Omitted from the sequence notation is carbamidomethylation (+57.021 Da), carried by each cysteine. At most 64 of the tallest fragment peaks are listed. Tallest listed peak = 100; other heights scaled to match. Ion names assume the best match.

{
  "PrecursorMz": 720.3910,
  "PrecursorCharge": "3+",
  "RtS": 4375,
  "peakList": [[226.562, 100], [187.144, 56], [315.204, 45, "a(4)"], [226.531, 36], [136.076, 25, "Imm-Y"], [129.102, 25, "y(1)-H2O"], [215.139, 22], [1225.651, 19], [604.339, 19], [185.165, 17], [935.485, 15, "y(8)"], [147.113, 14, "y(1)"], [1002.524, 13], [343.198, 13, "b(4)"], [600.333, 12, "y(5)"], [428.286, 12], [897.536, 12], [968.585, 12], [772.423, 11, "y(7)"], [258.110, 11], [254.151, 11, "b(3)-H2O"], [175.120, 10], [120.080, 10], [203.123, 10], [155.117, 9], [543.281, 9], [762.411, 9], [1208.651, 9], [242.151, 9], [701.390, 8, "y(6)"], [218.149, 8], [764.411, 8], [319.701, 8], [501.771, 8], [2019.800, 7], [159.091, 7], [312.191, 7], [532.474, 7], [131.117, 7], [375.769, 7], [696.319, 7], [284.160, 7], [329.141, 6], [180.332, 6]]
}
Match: ATVATPITIQEVYATPEVQK
Certainty: 0.90
Mods: none | Monoisotopic mass: 2158.1522 Da | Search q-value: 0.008 | Precursor neutral mass: 2158.151 Da | Residues the ladder does not order: A1-A4, T5-V12, P16-Q19

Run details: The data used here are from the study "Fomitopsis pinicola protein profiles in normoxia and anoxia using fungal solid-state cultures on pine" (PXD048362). The material is from Fomitopsis pinicola. Proteins were cut into peptides with trypsin. MS/MS acquired on Orbitrap Exploris 480.